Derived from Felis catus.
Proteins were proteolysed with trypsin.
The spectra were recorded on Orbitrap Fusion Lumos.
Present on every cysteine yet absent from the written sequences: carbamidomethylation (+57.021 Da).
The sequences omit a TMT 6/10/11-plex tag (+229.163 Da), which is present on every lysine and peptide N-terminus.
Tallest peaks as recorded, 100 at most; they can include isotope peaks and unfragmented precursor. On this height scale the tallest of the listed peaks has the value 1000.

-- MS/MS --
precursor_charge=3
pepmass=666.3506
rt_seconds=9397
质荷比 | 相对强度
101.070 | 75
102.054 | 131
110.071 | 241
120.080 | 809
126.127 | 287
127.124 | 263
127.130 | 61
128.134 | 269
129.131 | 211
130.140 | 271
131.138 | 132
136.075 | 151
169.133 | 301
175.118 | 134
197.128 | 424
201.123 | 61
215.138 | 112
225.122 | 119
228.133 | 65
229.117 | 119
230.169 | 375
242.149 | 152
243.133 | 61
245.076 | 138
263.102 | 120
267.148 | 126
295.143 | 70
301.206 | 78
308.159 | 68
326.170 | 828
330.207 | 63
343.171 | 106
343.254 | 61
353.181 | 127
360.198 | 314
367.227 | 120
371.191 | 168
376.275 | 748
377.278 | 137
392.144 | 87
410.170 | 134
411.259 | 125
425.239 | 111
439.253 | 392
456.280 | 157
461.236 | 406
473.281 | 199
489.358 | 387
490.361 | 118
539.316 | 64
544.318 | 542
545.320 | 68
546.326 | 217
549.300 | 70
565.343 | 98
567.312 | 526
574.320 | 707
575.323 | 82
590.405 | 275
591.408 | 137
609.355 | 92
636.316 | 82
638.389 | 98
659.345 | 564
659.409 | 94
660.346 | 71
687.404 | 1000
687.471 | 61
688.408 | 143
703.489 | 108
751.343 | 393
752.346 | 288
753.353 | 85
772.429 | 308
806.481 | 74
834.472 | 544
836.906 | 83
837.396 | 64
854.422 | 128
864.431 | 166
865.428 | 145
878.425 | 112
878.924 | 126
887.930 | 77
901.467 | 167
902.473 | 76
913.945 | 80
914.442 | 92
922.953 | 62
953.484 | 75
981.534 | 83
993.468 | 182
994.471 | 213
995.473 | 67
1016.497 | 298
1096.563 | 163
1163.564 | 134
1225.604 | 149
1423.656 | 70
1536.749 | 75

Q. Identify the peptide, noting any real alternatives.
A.
- ACLIFFDEIDAIGGAR, confident

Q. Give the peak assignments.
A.
175.118: y1
360.198: y4
473.281: y5
544.318: y6
659.345: y7
772.429: y8
901.467: y9
1016.497: y10
1163.564: y11
301.206: b1
461.236: b2
574.320: b3
687.404: b4
834.472: b5
981.534: b6
1096.563: b7
1225.604: b8
343.171: y4-NH3
546.326: a3
659.409: a4
806.481: a5
228.133: internal IGG
242.149: internal AIG
392.144: internal FDE
410.170: internal FFD
102.054: imm E
120.080: imm F
230.169: tag ion
126.127: reporter ion
127.124: reporter ion
127.130: reporter ion
128.134: reporter ion
129.131: reporter ion
130.140: reporter ion
131.138: reporter ion
545.320: y6 13C
575.323: b3 13C
660.346: y7 13C
688.408: b4 13C
902.473: y9 13C
Probable co-eluting peptide: YNEDLELEDAIHTAILTLK (4+), giving y1 376.275, y2 489.358, y3 590.405, b3 636.316, y4 703.489, b4 751.343, b5 864.431, b6 993.468